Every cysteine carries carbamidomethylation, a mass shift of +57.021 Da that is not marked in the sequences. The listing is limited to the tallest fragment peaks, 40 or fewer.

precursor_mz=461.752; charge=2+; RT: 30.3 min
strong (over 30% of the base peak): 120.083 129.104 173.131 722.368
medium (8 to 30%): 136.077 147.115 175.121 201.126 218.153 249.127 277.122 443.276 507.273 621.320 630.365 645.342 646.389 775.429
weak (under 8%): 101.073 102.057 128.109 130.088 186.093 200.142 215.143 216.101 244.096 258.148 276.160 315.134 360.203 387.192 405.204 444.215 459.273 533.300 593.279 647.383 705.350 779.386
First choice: FEIKEEK
Posterior probability: 99%
PTMs: none | Chemical formula: C42H67N9O14 | Matched intensity: 34% | Backbone bonds with an ion: 6 of 6 | Protein: Trigger factor (tig, A0AAW9JRS1) | Location: 17-23 | Measured neutral mass: 921.489 Da | Order not fixed by the main ion series: none
Ion assignments: imm(F) 120.083 | y1-H2O 129.104 | a2 249.127 | y5 646.389 | b2 277.122 | y1 147.115 | y6 775.429 | y4 533.300 | y1-NH3 130.088 | y2-H2O 258.148 | y3-H2O 387.192 | imm(E) 102.057 | y3 405.204 | y2 276.160

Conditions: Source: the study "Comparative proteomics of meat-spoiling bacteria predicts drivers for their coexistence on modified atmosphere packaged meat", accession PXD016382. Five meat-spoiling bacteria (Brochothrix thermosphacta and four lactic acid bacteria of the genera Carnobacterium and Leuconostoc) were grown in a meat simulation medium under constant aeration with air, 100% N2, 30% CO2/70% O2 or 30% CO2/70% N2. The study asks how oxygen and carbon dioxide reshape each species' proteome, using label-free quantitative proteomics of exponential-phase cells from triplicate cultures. Sample details: material: bacterial cells; medium: meat simulation medium; time: exponential growth phase. Enzyme: trypsin. For these measurements the instrument was Q Exactive HF-X and fragmentation was done by HCD.